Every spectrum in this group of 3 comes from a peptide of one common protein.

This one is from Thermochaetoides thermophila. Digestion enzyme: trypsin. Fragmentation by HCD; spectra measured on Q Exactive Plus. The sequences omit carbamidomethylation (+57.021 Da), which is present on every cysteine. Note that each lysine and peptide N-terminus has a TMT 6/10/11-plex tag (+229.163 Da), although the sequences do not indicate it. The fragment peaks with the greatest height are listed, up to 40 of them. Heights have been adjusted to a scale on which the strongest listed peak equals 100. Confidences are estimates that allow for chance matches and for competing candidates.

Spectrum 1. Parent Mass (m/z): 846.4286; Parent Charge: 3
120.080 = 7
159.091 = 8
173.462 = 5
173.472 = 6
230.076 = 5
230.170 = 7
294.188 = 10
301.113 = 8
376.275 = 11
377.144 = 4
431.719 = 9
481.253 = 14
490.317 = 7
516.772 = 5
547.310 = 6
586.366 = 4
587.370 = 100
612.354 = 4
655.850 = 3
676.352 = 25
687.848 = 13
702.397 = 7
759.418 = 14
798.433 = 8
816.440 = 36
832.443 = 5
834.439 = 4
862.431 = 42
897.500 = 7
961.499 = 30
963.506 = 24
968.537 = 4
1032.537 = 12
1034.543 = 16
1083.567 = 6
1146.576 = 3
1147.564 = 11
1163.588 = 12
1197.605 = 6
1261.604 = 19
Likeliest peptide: M[Oxidation]GLEWVADNIEAFGGDPNK - 99%
Fragment matches:
mz,ion
120.080,imm(F)
159.091,imm(W)
230.076,int(DN)
230.170,intact tag
294.188,y3^2+
301.113,int(ADN)
376.275,y1
377.144,int(FGGD)
490.317,y2
547.310,b3
587.370,y3
612.354,b4-CH4SO
676.352,b4
702.397,y4
759.418,y5
798.433,y6-H2O
816.440,y6
834.439,a5
862.431,b5
897.500,b6-CH4SO
961.499,b6
963.506,y7
968.537,b7-CH4SO
1032.537,b7
1034.543,y8
1083.567,b8-CH4SO
1147.564,b8
1163.588,y9
1197.605,b9-CH4SO
1261.604,b9

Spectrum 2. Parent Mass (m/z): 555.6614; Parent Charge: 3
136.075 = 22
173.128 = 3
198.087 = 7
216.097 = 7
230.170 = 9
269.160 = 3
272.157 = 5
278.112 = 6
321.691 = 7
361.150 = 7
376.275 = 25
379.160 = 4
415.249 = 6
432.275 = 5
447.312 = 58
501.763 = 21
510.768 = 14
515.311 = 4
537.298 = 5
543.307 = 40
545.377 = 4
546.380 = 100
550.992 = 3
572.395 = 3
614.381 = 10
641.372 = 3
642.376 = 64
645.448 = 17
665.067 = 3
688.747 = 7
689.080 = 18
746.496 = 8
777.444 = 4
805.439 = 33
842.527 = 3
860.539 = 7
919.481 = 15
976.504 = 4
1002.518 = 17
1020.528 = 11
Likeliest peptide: GQQVYNTVVAK - 99%
Fragment matches:
mz,ion
136.075,imm(Y)
198.087,int(NT-H2O)
216.097,int(NT)
230.170,intact tag
278.112,int(YN)
361.150,int(YNT-H2O)
376.275,y1
379.160,int(YNT)
415.249,b2
447.312,y2
515.311,a3
543.307,b3
546.380,y3
614.381,a4
642.376,b4
645.448,y4
746.496,y5
777.444,a5
805.439,b5
842.527,y6-H2O
860.539,y6
919.481,b6
1002.518,b7-H2O
1020.528,b7

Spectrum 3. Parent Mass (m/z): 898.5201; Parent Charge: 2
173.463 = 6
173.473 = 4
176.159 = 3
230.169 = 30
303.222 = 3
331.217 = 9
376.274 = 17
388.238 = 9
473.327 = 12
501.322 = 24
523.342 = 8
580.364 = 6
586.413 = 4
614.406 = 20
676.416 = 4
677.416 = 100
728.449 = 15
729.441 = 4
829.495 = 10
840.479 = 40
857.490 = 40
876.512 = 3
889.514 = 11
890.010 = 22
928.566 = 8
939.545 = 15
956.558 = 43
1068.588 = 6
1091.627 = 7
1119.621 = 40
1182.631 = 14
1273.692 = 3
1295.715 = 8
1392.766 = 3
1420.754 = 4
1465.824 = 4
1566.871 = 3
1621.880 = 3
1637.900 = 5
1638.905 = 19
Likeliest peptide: TGLLNEVYPGFK - 99%
Fragment matches:
mz,ion
230.169,intact tag
303.222,a1
331.217,b1
376.274,y1
388.238,b2
473.327,a3
501.322,b3
523.342,y2
580.364,y3
586.413,a4
614.406,b4
677.416,y4
728.449,b5
829.495,a6
840.479,y5
857.490,b6
889.514,precursor-H2O^2+
890.010,precursor-NH3^2+
928.566,a7
939.545,y6
956.558,b7
1068.588,y7
1091.627,a8
1119.621,b8
1182.631,y8
1273.692,b10
1295.715,y9
1392.766,a11
1420.754,b11
1465.824,y11

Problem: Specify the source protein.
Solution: Carboxylic ester hydrolase (CTHT_0020750, G0S3E7, Chaetomium thermophilum).

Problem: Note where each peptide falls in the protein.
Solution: MGLEWVADNIEAFGGDPNK (214-232), GQQVYNTVVAK (285-295), TGLLNEVYPGFK (424-435).

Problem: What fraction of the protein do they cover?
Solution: Coverage by residue: 42 of 576 (7%).